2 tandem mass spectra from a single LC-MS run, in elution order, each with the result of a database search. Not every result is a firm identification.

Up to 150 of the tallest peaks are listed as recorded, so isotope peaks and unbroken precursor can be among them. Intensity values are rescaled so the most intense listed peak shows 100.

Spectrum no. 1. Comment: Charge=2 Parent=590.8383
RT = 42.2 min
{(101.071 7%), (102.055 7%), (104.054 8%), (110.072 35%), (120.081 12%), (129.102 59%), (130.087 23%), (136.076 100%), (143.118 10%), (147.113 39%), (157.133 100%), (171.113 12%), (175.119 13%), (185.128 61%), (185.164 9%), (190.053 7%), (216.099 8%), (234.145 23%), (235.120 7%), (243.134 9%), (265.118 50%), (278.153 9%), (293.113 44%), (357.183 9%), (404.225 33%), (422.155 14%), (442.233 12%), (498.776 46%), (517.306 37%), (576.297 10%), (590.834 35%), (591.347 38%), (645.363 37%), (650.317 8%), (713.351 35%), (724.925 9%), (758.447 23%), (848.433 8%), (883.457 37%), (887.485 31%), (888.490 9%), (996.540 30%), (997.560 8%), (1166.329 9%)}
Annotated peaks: 110.07 H immonium; 129.10 y1-H2O+; 130.09 y1-NH3+; 143.12 int LG-CO; 147.11 y1+; 157.13 a2+; 171.11 int LG; 185.13 b2+; 234.15 y2+; 442.23 y8++; 498.78 y9++; 590.83 precursor++; 645.36 b6-NH3+; 758.45 b7-NH3+; 883.46 y8+; 996.54 y9+
Peptide call: LALHLNLGDSK, probability 60% / something unlisted, probability 40%
Precursor neutral mass: 1179.662 Da

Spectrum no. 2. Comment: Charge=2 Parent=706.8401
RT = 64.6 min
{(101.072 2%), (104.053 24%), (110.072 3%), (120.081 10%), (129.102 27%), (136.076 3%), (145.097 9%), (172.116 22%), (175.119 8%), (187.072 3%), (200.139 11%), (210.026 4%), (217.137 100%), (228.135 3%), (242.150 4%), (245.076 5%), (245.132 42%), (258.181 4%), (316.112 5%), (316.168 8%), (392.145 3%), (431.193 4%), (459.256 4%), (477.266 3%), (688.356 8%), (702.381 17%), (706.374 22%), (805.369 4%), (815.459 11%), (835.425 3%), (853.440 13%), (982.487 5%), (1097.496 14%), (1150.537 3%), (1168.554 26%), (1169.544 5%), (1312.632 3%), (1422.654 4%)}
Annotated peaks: no ion series assigned
Peptide call: none found
Precursor neutral mass: 1411.666 Da

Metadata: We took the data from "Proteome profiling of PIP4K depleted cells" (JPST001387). Biological source: Homo sapiens. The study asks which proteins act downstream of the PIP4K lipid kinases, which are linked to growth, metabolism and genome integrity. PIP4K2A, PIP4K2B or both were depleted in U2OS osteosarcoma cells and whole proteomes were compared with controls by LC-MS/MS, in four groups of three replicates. Proteins were cut into peptides with trypsin. The peptides were measured on Q Exactive.